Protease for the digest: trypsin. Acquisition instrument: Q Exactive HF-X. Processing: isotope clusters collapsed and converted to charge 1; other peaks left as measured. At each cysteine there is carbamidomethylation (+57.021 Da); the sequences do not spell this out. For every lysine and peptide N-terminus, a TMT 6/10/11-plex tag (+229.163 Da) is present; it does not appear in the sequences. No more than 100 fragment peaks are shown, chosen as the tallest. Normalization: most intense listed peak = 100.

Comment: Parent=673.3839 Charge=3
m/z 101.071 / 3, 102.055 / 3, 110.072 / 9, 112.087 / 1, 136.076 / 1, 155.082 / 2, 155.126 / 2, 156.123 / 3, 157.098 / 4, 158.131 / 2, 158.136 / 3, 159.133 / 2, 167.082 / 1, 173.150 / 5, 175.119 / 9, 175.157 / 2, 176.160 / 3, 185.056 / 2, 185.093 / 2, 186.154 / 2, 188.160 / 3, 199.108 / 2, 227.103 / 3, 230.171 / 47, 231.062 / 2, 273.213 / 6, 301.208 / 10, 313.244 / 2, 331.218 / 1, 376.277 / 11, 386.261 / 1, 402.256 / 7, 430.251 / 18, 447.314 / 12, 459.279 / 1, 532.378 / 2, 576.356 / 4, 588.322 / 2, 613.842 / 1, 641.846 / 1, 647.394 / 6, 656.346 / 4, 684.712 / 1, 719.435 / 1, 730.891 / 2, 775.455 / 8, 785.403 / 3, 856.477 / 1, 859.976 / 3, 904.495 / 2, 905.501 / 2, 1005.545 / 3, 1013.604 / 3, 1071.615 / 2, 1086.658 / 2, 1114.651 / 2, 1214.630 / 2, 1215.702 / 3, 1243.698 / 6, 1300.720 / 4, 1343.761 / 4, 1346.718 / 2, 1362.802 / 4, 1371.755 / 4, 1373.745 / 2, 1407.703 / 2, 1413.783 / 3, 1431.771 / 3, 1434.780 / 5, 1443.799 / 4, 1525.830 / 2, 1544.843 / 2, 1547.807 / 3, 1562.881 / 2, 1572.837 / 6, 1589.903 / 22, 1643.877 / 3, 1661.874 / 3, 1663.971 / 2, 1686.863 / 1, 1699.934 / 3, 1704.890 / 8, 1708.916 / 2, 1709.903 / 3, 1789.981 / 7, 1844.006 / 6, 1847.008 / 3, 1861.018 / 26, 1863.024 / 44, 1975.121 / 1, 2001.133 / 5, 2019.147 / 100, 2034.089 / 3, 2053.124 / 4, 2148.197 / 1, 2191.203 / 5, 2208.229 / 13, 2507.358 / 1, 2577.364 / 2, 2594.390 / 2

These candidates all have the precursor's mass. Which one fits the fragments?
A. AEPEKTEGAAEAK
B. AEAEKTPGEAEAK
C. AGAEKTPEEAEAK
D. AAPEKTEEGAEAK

AEPEKTEGAAEAK, labeled A. Totals of matched b and y ions: 16 for A, 7 for B, 7 for C and 6 for D.

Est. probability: 99%
What each peak is: {"376.277": "y1", "447.314": "y2", "576.356": "y3", "647.394": "y4", "775.455": "y6", "904.495": "y7", "1005.545": "y8", "1362.802": "y9", "301.208": "b1", "430.251": "b2", "656.346": "b4", "1013.604": "b5", "1114.651": "b6", "1243.698": "b7", "1300.720": "b8", "1371.755": "b9", "1699.934": "y12-H2O", "613.842": "b7-NH3++", "273.213": "a1", "402.256": "a2", "1086.658": "a6", "1215.702": "a7", "1343.761": "a9", "102.055": "Imm-E", "230.171": "cleaved tag", "905.501": "y7 M+1"}